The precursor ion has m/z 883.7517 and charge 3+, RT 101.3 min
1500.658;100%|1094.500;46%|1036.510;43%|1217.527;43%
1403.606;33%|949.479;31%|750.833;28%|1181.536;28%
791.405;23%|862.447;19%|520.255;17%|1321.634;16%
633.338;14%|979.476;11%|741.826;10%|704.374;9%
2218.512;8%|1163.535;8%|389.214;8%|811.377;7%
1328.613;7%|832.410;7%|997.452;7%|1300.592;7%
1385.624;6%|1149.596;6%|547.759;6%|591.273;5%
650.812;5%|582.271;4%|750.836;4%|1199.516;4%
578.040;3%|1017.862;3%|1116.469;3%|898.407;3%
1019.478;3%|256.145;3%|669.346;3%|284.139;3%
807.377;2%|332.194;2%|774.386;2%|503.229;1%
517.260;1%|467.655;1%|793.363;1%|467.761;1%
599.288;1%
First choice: PWTQRYFDSFGDLSSASAIMGNAK
Posterior probability: 99%
Calculated mass: 2648.2329 Da
Precursor error: +0.1 ppm
Share of listed intensity explained: 78%
Bonds covered: 18 of 23
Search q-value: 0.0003
Stretches of unproven order: P1-W2, T3-R5, N22-K24
Labelled peaks:
1500.658;100% = b(12)|1094.500;46% = b(8)|1036.510;43% = y(11)|1217.527;43% = ?
1403.606;33% = ?|949.479;31% = y(10)|750.833;28% = b(12)^2|1181.536;28% = b(9)
791.405;23% = y(8)|862.447;19% = y(9)|520.255;17% = y(5)|1321.634;16% = y(14)
633.338;14% = y(6)|979.476;11% = b(7)|741.826;10% = b(12)-18^2|704.374;9% = y(7)
2218.512;8% = ?|1163.535;8% = b(9)-18|389.214;8% = y(4)|811.377;7% = ?
1328.613;7% = b(10)|832.410;7% = b(6)|997.452;7% = ?|1300.592;7% = ?
1385.624;6% = b(11)|1149.596;6% = y(12)|547.759;6% = b(8)^2|591.273;5% = b(9)^2
650.812;5% = ?|582.271;4% = b(9)-18^2|750.836;4% = ?|1199.516;4% = ?
578.040;3% = ?|1017.862;3% = ?|1116.469;3% = ?|898.407;3% = ?
1019.478;3% = y(11)-17|256.145;3% = a(2)|669.346;3% = b(5)|284.139;3% = b(2)
807.377;2% = b(13)^2|332.194;2% = y(3)|774.386;2% = y(8)-17|503.229;1% = y(5)-17
517.260;1% = ?|467.655;1% = ?|793.363;1% = ?|467.761;1% = ?
599.288;1% = ?

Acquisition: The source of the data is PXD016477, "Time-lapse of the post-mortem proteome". The sample material stems from Mus musculus. Recorded for this sample: strain: CBB6F1; material: mandible (dentary); genotype: wild type; treatment: post-mortem at 21 °C; time: 24 h post-mortem. Enzyme: trypsin. Mass spectrometer used: Q Exactive.